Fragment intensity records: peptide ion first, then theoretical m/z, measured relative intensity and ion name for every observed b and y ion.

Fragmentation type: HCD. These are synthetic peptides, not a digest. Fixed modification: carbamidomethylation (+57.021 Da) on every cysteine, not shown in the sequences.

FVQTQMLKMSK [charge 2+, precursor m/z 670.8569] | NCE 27
1194.601 = 9.61 = b10
1107.569 = 17.65 = b9
1094.570 = 77.25 = y9
966.511 = 82.91 = y8
865.463 = 37.06 = y7
848.433 = 22.64 = b7
737.405 = 34.45 = y6
735.349 = 9.63 = b6
606.364 = 8.25 = y5
597.323 = 34.23 = y10++
547.788 = 100.00 = y9++
493.280 = 25.44 = y4
476.250 = 15.80 = b4
375.203 = 27.64 = b3
365.185 = 28.20 = y3
247.144 = 38.60 = b2
234.145 = 31.27 = y2
147.113 = 38.62 = y1

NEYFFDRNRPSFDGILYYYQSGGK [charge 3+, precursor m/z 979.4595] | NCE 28
1339.618 = 14.72 = b10
1295.095 = 18.98 = b20++
1248.626 = 27.20 = y11
1231.066 = 12.92 = b19++
1149.534 = 24.60 = b18++
1068.003 = 19.98 = b17++
1061.029 = 15.93 = y18++
986.471 = 20.39 = b16++
965.436 = 20.40 = y8
929.929 = 14.29 = b15++
844.876 = 100.00 = b13++
802.373 = 13.55 = y7
407.156 = 11.63 = b3
348.188 = 33.62 = y4
261.156 = 14.14 = y3
244.093 = 9.22 = b2
204.134 = 13.62 = y2
147.113 = 11.79 = y1

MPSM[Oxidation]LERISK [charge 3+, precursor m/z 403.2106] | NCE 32
979.524 = 51.76 = y8
892.492 = 20.64 = y7
745.457 = 87.35 = y6
632.373 = 52.39 = y5
538.792 = 100.00 = y9++
503.330 = 30.66 = y4
490.266 = 90.92 = y8++
446.750 = 24.22 = y7++
373.232 = 13.98 = y6++
347.229 = 9.73 = y3
316.133 = 2.30 = b3
252.169 = 3.60 = y4++
234.145 = 38.23 = y2
229.101 = 6.57 = b2
147.113 = 68.90 = y1

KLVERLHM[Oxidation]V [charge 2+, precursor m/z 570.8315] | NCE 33
1012.561 = 61.26 = y8
899.477 = 100.00 = y7
876.541 = 31.76 = b7
800.408 = 42.39 = y6
671.366 = 18.45 = y5
512.292 = 32.86 = b8++
438.774 = 29.64 = b7++
402.181 = 22.47 = y3
265.122 = 26.74 = y2
242.186 = 15.00 = b2

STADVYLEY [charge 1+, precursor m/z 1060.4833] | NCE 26
879.409 = 31.01 = b8
872.404 = 0.73 = y7
750.367 = 52.44 = b7
686.340 = 5.58 = y5
637.283 = 86.52 = b6
587.271 = 40.23 = y4
474.219 = 100.00 = b5
424.208 = 10.64 = y3
375.151 = 79.00 = b4
311.124 = 24.43 = y2
260.124 = 2.63 = b3
189.087 = 7.17 = b2
182.081 = 1.27 = y1

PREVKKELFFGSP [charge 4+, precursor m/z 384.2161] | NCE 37
1127.657 = 0.75 = b9
980.589 = 0.98 = b8
867.505 = 1.51 = b7
738.462 = 2.60 = b6
610.367 = 10.11 = b5
576.327 = 1.01 = y10++
564.332 = 4.36 = b9++
490.798 = 4.70 = b8++
482.272 = 10.06 = b4
434.256 = 5.92 = b7++
383.204 = 10.97 = b3
369.735 = 2.53 = b6++
327.534 = 0.61 = b8+++
305.687 = 1.06 = b5++
254.161 = 10.85 = b2
203.103 = 4.33 = y2
192.106 = 0.76 = b3++
116.071 = 100.00 = y1

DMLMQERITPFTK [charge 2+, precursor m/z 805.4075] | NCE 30
1463.702 = 19.04 = b12
1362.654 = 35.69 = b11
1250.656 = 27.93 = y10
1118.533 = 95.41 = b9
1017.486 = 14.79 = b8
991.557 = 14.93 = y8
904.402 = 13.54 = b7
862.515 = 11.43 = y7
747.894 = 41.75 = y12++
732.355 = 4.43 = b12++
706.413 = 1.39 = y6
682.374 = 29.00 = y11++
681.831 = 2.34 = b11++
625.832 = 17.53 = y10++
619.258 = 0.98 = b5
608.297 = 6.93 = b10++
593.329 = 13.39 = y5
560.311 = 6.08 = y9++
559.770 = 8.33 = b9++
509.246 = 1.15 = b8++
492.282 = 100.00 = y4
491.199 = 6.43 = b4
452.704 = 4.73 = b7++
395.229 = 9.00 = y3
360.159 = 41.58 = b3
248.160 = 68.26 = y2
247.075 = 62.65 = b2
147.113 = 31.76 = y1

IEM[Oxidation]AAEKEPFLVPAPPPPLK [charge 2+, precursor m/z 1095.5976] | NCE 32
1658.952 = 3.26 = y15
1542.787 = 5.07 = b14
1529.909 = 9.45 = y14
1401.814 = 12.88 = y13
1374.697 = 8.70 = b12
1275.629 = 2.98 = b11
1272.771 = 44.09 = y12
918.424 = 14.49 = b8
915.566 = 3.81 = y9
816.498 = 35.67 = y8
661.286 = 5.26 = b6
648.408 = 100.00 = y6
551.355 = 31.30 = y5
532.244 = 4.19 = b5
461.206 = 4.63 = b4
454.302 = 43.53 = y4
390.169 = 5.05 = b3
357.250 = 7.08 = y3
243.134 = 3.13 = b2

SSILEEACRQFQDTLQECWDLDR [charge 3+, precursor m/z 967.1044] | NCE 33
1564.706 = 8.71 = b13
1450.627 = 24.65 = y11
1449.679 = 6.61 = b12
1335.600 = 27.69 = y10
1321.620 = 20.31 = b11
1306.579 = 31.86 = y20++
1250.037 = 51.56 = y19++
1234.552 = 19.19 = y9
1185.516 = 39.21 = y18++
1174.552 = 15.09 = b10
1121.468 = 100.00 = y8
1085.476 = 13.72 = y16++
1046.494 = 9.27 = b9
1005.460 = 7.35 = y15++
993.409 = 56.88 = y7
864.367 = 49.49 = y6
704.336 = 23.41 = y5
659.325 = 4.68 = b6
587.780 = 5.64 = b10++
518.257 = 31.88 = y4
403.230 = 53.47 = y3
401.239 = 16.08 = b4
290.146 = 13.62 = y2
288.155 = 54.83 = b3
175.119 = 54.98 = y1
175.071 = 9.47 = b2

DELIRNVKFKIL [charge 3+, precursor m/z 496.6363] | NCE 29
1115.621 = 4.09 = b9
968.552 = 8.68 = b8
840.457 = 15.87 = b7
741.389 = 12.42 = b6
686.937 = 14.99 = y11++
678.904 = 61.28 = b11++
648.444 = 17.09 = y5
627.346 = 4.03 = b5
622.416 = 100.00 = y10++
565.874 = 51.86 = y9++
558.314 = 9.84 = b9++
520.349 = 17.70 = y4
509.332 = 23.14 = y8++
420.732 = 2.53 = b7++
374.260 = 9.01 = y6++
373.281 = 9.57 = y3
371.198 = 6.07 = b6++
358.161 = 16.61 = b3
324.726 = 5.66 = y5++
245.186 = 23.34 = y2
245.077 = 81.20 = b2
132.102 = 85.40 = y1

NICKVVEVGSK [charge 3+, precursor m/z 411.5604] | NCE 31
845.509 = 6.74 = y8
717.414 = 71.44 = y7
618.346 = 69.82 = y6
615.328 = 16.15 = b5
559.816 = 11.00 = y10++
519.277 = 75.78 = y5
503.273 = 91.06 = y9++
423.258 = 15.34 = y8++
390.235 = 79.35 = y4
291.166 = 100.00 = y3
234.145 = 30.13 = y2
228.134 = 14.39 = b2
195.621 = 5.29 = y4++
147.113 = 39.16 = y1

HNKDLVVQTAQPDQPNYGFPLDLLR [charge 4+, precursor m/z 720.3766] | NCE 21
1093.604 = 10.25 = y9
1077.024 = 12.01 = b19++
1003.490 = 14.33 = b18++
930.541 = 32.96 = y8
893.448 = 26.68 = b16++
876.466 = 6.19 = y23+++
873.519 = 9.59 = y7
836.426 = 6.71 = b15++
806.452 = 7.58 = b7
788.397 = 73.24 = b21+++
787.900 = 100.00 = b14++
726.451 = 75.98 = y6
723.870 = 13.07 = b13++
718.352 = 7.87 = b19+++
669.329 = 18.68 = b18+++
652.854 = 67.68 = y11++
650.322 = 39.92 = b17+++
617.831 = 38.33 = b11++
595.967 = 7.54 = b16+++
553.801 = 3.50 = b10++
547.306 = 5.28 = y9++
525.602 = 4.55 = b14+++
437.263 = 7.26 = y7++
363.729 = 39.87 = y6++
288.203 = 3.36 = y2
175.119 = 3.17 = y1

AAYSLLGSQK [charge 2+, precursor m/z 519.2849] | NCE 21
895.488 = 48.80 = y8
732.425 = 48.32 = y7
645.393 = 26.27 = y6
532.309 = 54.88 = y5
448.248 = 100.00 = y8++
419.225 = 32.13 = y4
393.177 = 20.97 = b4
306.145 = 19.60 = b3
143.081 = 18.75 = b2